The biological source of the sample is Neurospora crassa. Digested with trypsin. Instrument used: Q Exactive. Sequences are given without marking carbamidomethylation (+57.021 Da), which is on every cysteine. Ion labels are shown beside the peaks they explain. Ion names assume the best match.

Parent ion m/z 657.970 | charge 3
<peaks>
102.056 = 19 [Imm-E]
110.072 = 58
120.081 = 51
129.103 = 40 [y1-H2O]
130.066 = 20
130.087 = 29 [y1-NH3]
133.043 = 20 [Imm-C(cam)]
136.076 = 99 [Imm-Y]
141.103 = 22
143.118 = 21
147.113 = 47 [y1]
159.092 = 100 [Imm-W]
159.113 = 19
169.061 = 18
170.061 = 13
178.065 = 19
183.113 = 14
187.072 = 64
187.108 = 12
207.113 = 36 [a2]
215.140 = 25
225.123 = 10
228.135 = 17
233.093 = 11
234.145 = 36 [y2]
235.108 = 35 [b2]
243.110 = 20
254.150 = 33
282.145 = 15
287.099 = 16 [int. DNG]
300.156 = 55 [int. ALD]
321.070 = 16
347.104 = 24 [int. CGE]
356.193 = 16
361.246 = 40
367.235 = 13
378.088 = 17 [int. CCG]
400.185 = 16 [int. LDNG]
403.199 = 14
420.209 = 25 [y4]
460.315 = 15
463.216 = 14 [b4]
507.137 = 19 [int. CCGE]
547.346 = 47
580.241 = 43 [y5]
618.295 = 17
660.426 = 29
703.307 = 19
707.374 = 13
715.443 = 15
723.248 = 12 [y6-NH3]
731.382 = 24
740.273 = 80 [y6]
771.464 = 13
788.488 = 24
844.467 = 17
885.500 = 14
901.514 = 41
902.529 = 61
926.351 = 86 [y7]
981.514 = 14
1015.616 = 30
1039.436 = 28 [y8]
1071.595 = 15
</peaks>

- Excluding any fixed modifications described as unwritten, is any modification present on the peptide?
  No modification to report.

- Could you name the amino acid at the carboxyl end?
  Lysine (K)

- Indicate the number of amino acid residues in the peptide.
  17 residues.

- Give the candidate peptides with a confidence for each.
  YALDNGISVIWCCGESK
Match probability: 99%

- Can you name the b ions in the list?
  b2 and b4.

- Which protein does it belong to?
  Triosephosphate isomerase (tpi-1, Q7S2Z9), residues 115 to 131.